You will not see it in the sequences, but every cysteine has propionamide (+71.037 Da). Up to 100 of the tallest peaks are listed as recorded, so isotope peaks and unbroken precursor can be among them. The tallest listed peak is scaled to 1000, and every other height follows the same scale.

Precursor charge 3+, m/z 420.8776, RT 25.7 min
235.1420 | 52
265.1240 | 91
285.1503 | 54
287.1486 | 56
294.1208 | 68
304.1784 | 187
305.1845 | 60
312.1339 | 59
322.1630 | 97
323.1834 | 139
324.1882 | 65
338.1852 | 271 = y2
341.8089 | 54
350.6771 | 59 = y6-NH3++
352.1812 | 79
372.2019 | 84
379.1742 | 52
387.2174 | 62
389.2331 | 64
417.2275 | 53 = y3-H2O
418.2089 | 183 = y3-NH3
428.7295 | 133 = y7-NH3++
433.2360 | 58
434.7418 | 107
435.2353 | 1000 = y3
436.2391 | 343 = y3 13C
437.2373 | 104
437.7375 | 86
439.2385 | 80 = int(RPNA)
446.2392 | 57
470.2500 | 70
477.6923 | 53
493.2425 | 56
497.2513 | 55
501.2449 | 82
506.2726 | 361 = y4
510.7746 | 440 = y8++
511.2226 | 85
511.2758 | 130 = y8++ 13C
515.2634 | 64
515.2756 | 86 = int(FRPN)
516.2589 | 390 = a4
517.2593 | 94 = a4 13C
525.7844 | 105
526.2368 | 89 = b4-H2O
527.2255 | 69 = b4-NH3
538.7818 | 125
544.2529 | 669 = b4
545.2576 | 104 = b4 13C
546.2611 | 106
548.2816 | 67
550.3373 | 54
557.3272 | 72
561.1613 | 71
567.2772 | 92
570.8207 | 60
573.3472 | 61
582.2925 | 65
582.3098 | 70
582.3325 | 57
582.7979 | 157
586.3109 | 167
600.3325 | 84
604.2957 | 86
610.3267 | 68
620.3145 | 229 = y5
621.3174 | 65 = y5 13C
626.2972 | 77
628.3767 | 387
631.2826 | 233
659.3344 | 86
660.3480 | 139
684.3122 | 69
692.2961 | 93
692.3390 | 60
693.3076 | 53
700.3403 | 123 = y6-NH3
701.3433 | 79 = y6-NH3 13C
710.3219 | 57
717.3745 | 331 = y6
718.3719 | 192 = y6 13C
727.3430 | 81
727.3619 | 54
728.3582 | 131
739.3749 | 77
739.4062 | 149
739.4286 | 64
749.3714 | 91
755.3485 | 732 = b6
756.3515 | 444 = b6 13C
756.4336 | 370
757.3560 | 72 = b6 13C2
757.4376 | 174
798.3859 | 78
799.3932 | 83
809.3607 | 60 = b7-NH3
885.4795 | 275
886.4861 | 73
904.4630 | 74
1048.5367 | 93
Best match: [Glu->pyro-Glu]-EEFRPNAPYR
Estimated confidence: fair
Alternative assignments: nothing close
Neutral mass: 1259.611 Da

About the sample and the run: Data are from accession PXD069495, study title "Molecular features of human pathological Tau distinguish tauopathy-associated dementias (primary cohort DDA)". The sample material stems from Homo sapiens. The sample: material: cerebral cortex; clinical group: chronic traumatic encephalopathy; extract: sarkosyl-insoluble fraction. The proteins were cleaved with trypsin. The measurements were made on timsTOF Pro.